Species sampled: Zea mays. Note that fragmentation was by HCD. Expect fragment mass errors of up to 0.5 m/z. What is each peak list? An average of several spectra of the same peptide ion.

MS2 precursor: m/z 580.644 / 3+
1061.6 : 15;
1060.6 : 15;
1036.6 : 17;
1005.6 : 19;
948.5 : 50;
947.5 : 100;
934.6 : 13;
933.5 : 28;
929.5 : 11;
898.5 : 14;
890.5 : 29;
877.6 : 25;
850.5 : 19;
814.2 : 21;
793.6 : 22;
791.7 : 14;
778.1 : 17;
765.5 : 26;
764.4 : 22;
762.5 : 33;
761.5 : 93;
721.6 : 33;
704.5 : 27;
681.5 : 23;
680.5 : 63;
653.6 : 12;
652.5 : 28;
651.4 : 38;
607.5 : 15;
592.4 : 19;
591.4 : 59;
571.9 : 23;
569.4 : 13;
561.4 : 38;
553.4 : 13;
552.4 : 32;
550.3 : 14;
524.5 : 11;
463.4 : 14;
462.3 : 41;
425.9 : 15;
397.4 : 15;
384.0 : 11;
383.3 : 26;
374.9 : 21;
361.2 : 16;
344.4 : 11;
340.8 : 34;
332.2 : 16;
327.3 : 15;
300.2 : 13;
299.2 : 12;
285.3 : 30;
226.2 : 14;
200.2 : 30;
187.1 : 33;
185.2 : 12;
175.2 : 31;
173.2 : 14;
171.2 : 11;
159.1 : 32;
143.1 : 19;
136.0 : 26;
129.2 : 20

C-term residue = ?
R (arginine).

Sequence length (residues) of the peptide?
The peptide is 15 residues long.

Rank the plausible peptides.
LGRPQQLGEGLETWR, firm, 99%

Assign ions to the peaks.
{"y1": 175.2, "y2": 361.2, "y3": 462.3, "y4": 591.4, "y5": 704.5, "y6": 761.5, "y7": 890.5, "y8": 947.5, "y9": 1060.6, "y14++": 814.2, "b2": 171.2, "b3": 327.3, "b5": 552.4, "b6": 680.5, "b6++": 340.8, "b7": 793.6, "b7++": 397.4, "b8": 850.5, "b8++": 425.9, "b10": 1036.6, "y8-H2O": 929.5, "a2": 143.1, "a3": 299.2, "imm(W)": 159.1, "y3 isotope": 463.4, "b5 isotope": 553.4, "y4 isotope": 592.4, "b6 isotope": 681.5, "y6 isotope": 762.5, "y8 isotope": 948.5}

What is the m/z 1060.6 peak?
The signal at m/z 1060.6 is annotated y9: the last 9 residues (LGEGLETWR), charge 1+.

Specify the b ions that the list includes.
b2, b3, b5, b6, b7, b8 and b10.